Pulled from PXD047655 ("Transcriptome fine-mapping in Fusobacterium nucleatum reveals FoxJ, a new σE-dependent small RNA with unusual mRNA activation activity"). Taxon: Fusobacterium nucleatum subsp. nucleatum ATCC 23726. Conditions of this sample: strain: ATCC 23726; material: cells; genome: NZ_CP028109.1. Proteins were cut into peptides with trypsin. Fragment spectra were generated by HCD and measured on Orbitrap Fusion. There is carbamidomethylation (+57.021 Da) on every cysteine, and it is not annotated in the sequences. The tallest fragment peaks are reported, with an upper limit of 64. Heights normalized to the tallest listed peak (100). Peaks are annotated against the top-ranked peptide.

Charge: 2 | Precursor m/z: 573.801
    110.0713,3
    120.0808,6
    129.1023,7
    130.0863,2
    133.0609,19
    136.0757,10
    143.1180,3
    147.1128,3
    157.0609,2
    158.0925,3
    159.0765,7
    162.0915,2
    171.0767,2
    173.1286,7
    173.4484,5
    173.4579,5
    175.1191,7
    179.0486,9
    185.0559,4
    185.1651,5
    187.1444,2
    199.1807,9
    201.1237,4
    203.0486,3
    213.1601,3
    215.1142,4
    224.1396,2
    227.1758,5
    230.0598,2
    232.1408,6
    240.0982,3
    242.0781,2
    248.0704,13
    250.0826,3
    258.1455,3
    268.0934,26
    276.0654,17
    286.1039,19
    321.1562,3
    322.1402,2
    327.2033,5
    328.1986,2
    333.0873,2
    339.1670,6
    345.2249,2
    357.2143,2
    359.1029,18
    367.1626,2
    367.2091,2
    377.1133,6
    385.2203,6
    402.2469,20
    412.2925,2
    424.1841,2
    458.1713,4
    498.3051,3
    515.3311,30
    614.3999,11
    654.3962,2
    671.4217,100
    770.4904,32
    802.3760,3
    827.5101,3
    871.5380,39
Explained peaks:
671.4217  y(7)
871.5380  y(9)
770.4904  y(8)
515.3311  y(5)
402.2469  y(4)
359.1029  b(3)-H2O
276.0654  b(2)
248.0704  a(2)
614.3999  y(6)
175.1191  y(1)
173.1286  int(TV-CO)
385.2203  y(4)-NH3
377.1133  b(3)
232.1408  y(2)
327.2033  int(GVIG)
185.1651  int(VI-CO)
215.1142  y(2)-NH3
201.1237  int(TV)
458.1713  b(4)-H2O
258.1455  int(TVG)
158.0925  y(1)-NH3
802.3760  b(8)
498.3051  y(5)-NH3
213.1601  int(VI)
345.2249  y(3)
357.2143  int(TVGV)
328.1986  y(3)-NH3
654.3962  y(7)-NH3
Candidate: N[+0.9840]CTVGVIGLGR
Certainty: confident, 99%
Modifications: deamidation on N1
Elemental formula: C47H83N15O16S
Theoretical neutral mass: 1145.5863 Da
Share of listed intensity explained: 65%
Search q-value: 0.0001
Protein match: 4-phosphoerythronate dehydrogenase (pdxB, D5RE86)